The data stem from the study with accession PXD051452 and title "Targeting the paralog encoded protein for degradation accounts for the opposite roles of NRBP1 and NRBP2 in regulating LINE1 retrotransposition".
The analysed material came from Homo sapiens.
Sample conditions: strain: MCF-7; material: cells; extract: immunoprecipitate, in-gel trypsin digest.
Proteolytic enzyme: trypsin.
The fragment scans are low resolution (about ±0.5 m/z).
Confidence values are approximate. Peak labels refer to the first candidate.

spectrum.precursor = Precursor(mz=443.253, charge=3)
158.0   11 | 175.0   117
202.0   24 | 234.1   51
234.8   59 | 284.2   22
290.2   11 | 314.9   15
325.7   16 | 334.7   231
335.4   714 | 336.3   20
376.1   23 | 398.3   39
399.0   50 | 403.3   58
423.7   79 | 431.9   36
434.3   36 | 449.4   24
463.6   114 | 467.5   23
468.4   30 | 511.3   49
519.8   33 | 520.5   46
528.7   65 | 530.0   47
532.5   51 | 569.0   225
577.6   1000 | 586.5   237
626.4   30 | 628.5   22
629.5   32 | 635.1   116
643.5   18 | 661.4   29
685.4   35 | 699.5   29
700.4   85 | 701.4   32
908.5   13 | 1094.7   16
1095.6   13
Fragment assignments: y1 175.0, y2 290.2, y3 403.3, y4 532.5, y5 661.4, y8++ 530.0, y9++ 586.5, b3 398.3, b4 511.3, b5++ 334.7, b6++ 399.0, b7++ 463.6, b8++ 519.8, b9++ 577.6
Top hit: RLQLREELDR
Posterior probability: 0.99
Could also be: -
Modifications: none; Molecular formula: C55H98N20O18; Monoisotopic mass: 1326.7368 Da; Organism: Homo sapiens